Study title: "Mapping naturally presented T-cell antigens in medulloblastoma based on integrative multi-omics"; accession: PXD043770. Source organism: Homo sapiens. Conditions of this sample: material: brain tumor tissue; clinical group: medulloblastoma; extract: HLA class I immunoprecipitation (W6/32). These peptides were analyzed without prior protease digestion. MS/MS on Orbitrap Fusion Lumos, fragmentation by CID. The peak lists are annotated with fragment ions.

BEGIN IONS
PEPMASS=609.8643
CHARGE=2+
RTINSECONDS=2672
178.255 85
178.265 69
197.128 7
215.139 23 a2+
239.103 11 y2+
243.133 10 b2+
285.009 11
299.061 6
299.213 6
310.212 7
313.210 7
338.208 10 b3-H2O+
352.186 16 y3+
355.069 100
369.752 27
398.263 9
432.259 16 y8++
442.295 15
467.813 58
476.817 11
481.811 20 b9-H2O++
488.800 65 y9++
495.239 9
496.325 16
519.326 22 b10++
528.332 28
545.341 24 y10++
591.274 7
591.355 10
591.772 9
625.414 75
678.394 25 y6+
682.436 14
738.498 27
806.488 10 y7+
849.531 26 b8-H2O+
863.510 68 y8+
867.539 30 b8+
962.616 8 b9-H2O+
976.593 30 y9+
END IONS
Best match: EIIGKRGIIGY
Confidence: 0.99
Mods: none
Elemental formula: C56H95N15O15
Explained intensity: 40%
Backbone bonds with an ion: 8 of 10
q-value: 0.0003
Organism: Homo sapiens
Precursor neutral mass: 1217.714 Da